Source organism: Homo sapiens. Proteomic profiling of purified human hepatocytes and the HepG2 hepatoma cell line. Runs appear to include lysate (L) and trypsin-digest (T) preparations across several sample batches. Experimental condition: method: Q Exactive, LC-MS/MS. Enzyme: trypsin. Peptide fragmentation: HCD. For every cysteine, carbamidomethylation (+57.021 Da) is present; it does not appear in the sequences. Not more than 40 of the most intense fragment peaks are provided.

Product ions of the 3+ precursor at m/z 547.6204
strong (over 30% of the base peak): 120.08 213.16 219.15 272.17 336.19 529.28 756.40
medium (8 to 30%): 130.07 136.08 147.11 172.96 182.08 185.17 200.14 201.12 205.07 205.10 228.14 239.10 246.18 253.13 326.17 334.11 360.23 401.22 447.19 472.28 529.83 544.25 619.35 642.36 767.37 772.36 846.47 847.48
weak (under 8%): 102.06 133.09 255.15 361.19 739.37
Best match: M[+15.9949]GELPLDINIQEPR [99%]
Modifications: oxidation on M1
Chemical formula: C70H117N19O24S
Explained intensity: 37%
Cleavages seen: 10 of 13
Protein's organism: Homo sapiens
Observed mass: 1639.839 Da
Order not fixed by the main ion series: M1-G2, L6-D7, P13-R14
Fragment matches: 102.06: immonium E, 205.07: b2, 255.15: y2-NH3, 272.17: y2, 326.17: internal PLD, 334.11: b3, 401.22: y3, 447.19: b4, 529.28: y4, 544.25: b5, 642.36: y5, 739.37: y6-NH3, 756.40: y6, 772.36: b7